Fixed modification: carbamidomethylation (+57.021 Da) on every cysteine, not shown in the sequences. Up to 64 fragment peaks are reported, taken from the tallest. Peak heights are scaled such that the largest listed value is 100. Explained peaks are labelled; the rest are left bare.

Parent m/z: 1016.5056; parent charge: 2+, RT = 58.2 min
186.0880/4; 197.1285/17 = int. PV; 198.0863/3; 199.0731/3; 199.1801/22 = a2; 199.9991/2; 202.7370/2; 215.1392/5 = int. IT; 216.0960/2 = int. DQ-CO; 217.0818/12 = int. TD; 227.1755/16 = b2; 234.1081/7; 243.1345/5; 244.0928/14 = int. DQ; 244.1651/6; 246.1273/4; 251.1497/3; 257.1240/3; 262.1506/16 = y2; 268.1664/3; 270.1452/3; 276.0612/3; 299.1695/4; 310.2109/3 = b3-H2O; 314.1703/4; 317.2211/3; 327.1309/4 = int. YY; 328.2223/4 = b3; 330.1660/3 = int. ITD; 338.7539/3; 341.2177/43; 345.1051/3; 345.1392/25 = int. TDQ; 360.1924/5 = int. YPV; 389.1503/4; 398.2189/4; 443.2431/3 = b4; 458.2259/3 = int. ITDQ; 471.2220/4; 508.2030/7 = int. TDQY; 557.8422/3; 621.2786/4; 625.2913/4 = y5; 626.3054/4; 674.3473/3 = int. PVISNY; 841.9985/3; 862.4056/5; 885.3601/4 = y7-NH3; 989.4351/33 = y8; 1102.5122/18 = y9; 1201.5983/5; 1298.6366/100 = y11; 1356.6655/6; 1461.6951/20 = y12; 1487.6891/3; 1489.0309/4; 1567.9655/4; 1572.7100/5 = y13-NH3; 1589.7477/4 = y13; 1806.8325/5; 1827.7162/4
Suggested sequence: LITDQYPVISNYYAESR (prob. 99%)
Modifications: none | Elemental formula: C92H138N22O30 | Calculated monoisotopic mass: 2030.9949 Da | Precursor error: +0.8 ppm | Backbone bonds with an ion: 9 of 16 | Protein: Paraflagellar rod protein-like protein (LMXM_27_1850, E9AZ87) | Protein positions: 223-239 | Neutral mass: 2030.997 Da | Stretches of unproven order: P7-V8, S10-Y12, Y13-E15, S16-R17

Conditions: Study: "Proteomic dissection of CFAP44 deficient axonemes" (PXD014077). This sample is of Leishmania mexicana MHOM/GT/2001/U1103 origin. Experimental condition: strain: MHOM/GT/2001/U1103 Cas9 T7; material: flagellar skeletons (axonemes) of promastigotes; genotype: parental (Cas9 T7); extract: detergent- and salt-insoluble flagellar skeleton fraction. Peptides were generated by digestion with trypsin. Setup: Q Exactive, HCD.